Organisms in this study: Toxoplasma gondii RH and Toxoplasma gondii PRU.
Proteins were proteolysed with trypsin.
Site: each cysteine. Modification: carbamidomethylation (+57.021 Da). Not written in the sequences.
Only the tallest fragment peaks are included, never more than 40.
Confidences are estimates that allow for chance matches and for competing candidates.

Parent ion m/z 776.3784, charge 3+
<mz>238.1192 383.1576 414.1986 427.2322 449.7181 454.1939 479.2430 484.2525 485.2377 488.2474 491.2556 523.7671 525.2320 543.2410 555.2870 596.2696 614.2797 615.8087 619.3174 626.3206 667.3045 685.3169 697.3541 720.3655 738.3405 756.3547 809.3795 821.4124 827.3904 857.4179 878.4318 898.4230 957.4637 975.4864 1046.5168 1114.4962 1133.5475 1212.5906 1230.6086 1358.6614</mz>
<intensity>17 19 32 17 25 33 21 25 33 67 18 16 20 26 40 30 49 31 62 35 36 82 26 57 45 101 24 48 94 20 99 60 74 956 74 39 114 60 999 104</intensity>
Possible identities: {"EAEAAAAAAAAAGAPSAPGTTGASQTR": "99%"}
Calculated monoisotopic mass: 2326.1149 Da
Matched intensity: 91%
Backbone bonds with an ion: 16 of 26
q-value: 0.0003
Interpreted peaks: 491.2556 [y4], 619.3174 [y6], 720.3655 [y7], 821.4124 [y8], 878.4318 [y9], 975.4864 [y10], 488.2474 [y10²⁺], 1046.5168 [y11], 523.7671 [y11²⁺], 1133.5475 [y12], 1230.6086 [y13], 615.8087 [y13²⁺], 1358.6614 [y15], 543.2410 [b6], 614.2797 [b7], 685.3169 [b8], 756.3547 [b9], 827.3904 [b10], 898.4230 [b11], 479.2430 [y10-H2O²⁺], 1212.5906 [y13-H2O], 383.1576 [b4-H2O], 454.1939 [b5-H2O], 525.2320 [b6-H2O], 596.2696 [b7-H2O], 667.3045 [b8-H2O], 738.3405 [b9-H2O], 809.3795 [b10-H2O], 414.1986 [internal PGTTG], 485.2377 [internal PGTTGA]